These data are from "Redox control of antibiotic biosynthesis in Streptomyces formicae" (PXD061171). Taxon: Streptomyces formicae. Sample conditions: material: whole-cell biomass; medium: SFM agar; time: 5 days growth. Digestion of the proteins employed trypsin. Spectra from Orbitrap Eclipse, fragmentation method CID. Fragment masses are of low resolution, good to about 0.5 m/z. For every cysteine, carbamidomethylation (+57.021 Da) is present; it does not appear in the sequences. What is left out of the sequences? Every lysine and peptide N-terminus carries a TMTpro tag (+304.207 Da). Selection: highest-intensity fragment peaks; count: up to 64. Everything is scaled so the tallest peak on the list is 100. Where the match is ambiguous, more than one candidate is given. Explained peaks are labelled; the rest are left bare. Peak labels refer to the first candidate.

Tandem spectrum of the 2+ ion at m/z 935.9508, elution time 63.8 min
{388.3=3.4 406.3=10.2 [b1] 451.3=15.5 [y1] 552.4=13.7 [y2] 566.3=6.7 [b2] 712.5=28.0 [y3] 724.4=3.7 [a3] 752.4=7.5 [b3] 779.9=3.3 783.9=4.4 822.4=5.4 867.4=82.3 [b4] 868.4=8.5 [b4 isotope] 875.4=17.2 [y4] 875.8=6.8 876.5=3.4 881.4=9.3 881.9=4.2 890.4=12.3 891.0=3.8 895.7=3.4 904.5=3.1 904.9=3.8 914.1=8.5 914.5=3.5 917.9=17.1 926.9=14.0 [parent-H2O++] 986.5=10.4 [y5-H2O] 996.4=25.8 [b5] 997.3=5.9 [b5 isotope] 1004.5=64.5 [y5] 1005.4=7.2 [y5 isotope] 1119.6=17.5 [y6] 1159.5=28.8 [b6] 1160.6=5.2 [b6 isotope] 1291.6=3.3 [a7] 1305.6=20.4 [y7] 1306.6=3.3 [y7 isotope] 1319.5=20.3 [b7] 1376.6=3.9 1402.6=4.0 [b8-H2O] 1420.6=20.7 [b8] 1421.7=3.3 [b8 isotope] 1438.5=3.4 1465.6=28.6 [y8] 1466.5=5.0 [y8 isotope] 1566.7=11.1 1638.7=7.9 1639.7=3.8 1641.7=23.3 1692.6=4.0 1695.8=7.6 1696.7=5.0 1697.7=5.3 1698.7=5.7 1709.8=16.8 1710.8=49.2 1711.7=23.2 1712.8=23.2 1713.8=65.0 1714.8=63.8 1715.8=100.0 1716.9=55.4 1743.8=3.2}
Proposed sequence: TCWDEYCTK
Conf.: secure
Modifications: only the fixed ones | Elemental formula: C69[13C]14H125N15[15N]4O25S2 | Cleavages seen: 8 of 8 | From protein: Uncharacterized protein (KY5_3446, A0A291QAI6) | Position in protein: 23-31 | Taxon: Streptomyces formicae | Neutral mass: 1869.887 Da